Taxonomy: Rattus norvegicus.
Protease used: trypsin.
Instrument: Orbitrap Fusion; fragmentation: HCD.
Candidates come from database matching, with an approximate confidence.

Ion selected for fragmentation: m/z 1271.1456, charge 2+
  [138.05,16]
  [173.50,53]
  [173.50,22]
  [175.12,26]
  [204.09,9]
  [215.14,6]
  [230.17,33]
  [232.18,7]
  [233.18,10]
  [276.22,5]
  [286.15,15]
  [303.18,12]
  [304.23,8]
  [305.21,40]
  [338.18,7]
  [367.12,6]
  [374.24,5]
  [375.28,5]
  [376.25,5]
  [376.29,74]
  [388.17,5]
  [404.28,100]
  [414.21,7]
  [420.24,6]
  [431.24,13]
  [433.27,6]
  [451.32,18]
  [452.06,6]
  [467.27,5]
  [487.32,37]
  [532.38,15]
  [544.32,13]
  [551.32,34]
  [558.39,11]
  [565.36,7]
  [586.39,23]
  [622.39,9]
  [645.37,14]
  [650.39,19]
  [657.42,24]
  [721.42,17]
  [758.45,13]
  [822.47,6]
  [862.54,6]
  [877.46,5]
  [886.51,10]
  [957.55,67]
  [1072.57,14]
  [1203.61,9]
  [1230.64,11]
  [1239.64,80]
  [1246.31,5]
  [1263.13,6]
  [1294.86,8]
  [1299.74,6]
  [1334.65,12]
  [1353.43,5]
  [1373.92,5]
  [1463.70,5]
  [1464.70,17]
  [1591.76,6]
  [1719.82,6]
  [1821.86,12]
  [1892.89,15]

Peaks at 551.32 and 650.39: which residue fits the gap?
The gap amounts to 99.07; the matching residue is valine (V) at residue mass 99.07.

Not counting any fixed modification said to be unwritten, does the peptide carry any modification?
Yes, the following: a TMTpro tag on the N-terminus and oxidation on M2.

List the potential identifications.
(tmtpro)-VM(ox)VATQQEMMDAQLTLQQR
Estimated probability: 99%
Competing matches: nothing close

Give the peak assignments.
175.12 (y1), 303.18 (y2), 431.24 (y3), 544.32 (y4), 645.37 (y5), 758.45 (y6), 886.51 (y7), 957.55 (y8), 1072.57 (y9), 1203.61 (y10), 1334.65 (y11), 1463.70 (y12), 1591.76 (y13), 1719.82 (y14), 404.28 (b1), 551.32 (b2), 650.39 (b3), 721.42 (b4), 822.47 (b5), 286.15 (y2-NH3), 414.21 (y3-NH3), 487.32 (b2-CH4SO), 586.39 (b3-CH4SO), 657.42 (b4-CH4SO), 376.29 (a1), 622.39 (a3), 215.14 (int(LT)), 305.21 (cleaved tag)